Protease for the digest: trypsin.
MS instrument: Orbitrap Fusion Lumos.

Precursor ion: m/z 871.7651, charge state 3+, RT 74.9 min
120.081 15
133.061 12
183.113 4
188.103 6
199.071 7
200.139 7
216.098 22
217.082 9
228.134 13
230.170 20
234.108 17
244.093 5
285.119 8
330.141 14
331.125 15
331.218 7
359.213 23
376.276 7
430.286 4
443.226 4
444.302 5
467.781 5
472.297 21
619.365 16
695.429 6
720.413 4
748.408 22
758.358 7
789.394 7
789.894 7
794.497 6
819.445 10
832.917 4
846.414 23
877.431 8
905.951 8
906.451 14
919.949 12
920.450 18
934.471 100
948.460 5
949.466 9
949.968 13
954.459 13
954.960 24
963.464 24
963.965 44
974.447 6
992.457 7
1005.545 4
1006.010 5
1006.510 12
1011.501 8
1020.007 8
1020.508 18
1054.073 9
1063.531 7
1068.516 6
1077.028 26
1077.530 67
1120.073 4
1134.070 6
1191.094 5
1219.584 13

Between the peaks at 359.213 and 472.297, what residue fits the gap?
The spacing comes out at 113.084. That corresponds to leucine or isoleucine (L/I), residue mass 113.084.

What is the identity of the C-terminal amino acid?
N (asparagine).

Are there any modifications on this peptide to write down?
Affirmative: a TMT 6/10/11-plex tag on the N-terminus.

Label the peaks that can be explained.
133.061 y1+, 234.108 y2+, 359.213 b1+, 472.297 b2+, 619.365 b3+, 748.408 b4+, 819.445 b5+, 934.471 b6+, 789.394 b11++, 846.414 b12++, 919.949 b13++, 963.464 b14++, 1020.007 b15++, 1077.028 b16++, 216.098 y2-H2O+, 217.082 y2-NH3+, 330.141 y3-H2O+, 331.125 y3-NH3+, 443.226 y4-H2O+, 954.459 b14-H2O++, 954.960 b14-NH3++, 1011.501 b15-NH3++, 1068.516 b16-NH3++, 331.218 a1+, 444.302 a2+, 720.413 a4+, 200.139 int LN-CO, 228.134 int LN, 758.358 int PERFNN, 120.081 Imm-F, 230.170 intact tag, 789.894 b11++ isotope, 920.450 b13++ isotope, 963.965 b14++ isotope, 1020.508 b15++ isotope

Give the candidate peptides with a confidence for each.
(+229.16)-ELFEADPERFNNFSLNLNTN (99%)